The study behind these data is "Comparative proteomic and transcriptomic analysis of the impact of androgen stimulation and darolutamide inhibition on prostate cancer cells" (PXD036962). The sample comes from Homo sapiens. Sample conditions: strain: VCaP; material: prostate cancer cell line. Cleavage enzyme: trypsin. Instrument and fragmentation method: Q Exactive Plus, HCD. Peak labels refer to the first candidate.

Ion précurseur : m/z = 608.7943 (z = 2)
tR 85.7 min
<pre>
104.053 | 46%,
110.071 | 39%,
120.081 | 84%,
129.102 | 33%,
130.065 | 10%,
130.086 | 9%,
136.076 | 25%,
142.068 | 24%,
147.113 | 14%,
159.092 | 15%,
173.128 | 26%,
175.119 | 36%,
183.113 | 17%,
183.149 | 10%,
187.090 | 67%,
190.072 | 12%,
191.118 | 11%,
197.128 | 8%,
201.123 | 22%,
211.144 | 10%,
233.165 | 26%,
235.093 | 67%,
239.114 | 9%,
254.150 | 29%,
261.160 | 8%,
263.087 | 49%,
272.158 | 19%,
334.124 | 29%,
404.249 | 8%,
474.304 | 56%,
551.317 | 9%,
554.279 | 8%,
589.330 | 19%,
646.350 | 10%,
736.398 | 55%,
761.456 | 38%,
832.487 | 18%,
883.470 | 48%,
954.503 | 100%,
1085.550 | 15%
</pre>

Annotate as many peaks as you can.
175.119 is y1, 474.304 is y4, 589.330 is y5, 736.398 is y6, 883.470 is y7, 954.503 is y8, 1085.550 is y9, 263.087 is b2, 334.124 is b3, 235.093 is a2, 173.128 is int SL-CO, 183.113 is int SL-H2O, 201.123 is int SL, 104.053 is imm(M), 120.081 is imm(F)

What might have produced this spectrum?
MMAFFDSLVR, 99%

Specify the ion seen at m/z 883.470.
m/z 883.470 is identified as y7, representing the last 7 residues (FFDSLVR), charge 1+.